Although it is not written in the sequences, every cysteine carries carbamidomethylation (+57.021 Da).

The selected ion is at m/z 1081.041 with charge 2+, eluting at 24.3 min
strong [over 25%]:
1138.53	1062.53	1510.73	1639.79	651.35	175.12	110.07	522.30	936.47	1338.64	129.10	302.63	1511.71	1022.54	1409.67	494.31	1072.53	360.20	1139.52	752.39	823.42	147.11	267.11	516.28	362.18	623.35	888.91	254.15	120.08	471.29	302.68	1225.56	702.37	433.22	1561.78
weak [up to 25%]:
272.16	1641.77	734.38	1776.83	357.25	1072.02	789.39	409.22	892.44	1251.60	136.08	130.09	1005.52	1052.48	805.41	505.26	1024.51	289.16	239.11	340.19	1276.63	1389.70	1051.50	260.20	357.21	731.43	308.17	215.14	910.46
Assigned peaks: 175.12 is y1, 289.16 is y2, 360.20 is y3, 516.28 is y5, 702.37 is y6, 789.39 is y7, 936.47 is y8, 1051.50 is y9, 1138.53 is y10, 1251.60 is y11, 1338.64 is y12, 1409.67 is y13, 1510.73 is y14, 1639.79 is y15, 1776.83 is y16, 888.91 is y16(2+), 1024.51 is y19(2+), 215.14 is b2, 272.16 is b3, 522.30 is b5, 651.35 is b6, 752.39 is b7, 823.42 is b8, 910.46 is b9, 254.15 is b3-18, 734.38 is b7-18, 805.41 is b8-18, 892.44 is b9-18, 1005.52 is b10-18, 494.31 is a5, 623.35 is a6, 1072.02 is parent-18(2+), 1072.53 is parent-17(2+), 239.11 is int. HE-28, 267.11 is int. HE, 308.17 is int. GLH, 409.22 is int. TGLH, 110.07 is imm. H, 120.08 is imm. F
Best hit: LTGLHETASISDFSWGVANR
Assignment confidence: 0.99
PTMs: none
Formula: C95H145N27O31
Explained intensity: 66%
Bond coverage: 18 of 19
Precursor neutral mass: 2160.067 Da

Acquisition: In terms of species, the sample is from Brachypodium distachyon. Sample details: material: leaf; health: healthy; extract: co-immunoprecipitation eluate, in-gel trypsin digest. Proteolysis was carried out with trypsin. Tandem mass spectra were obtained on Q Exactive HF by means of HCD fragmentation.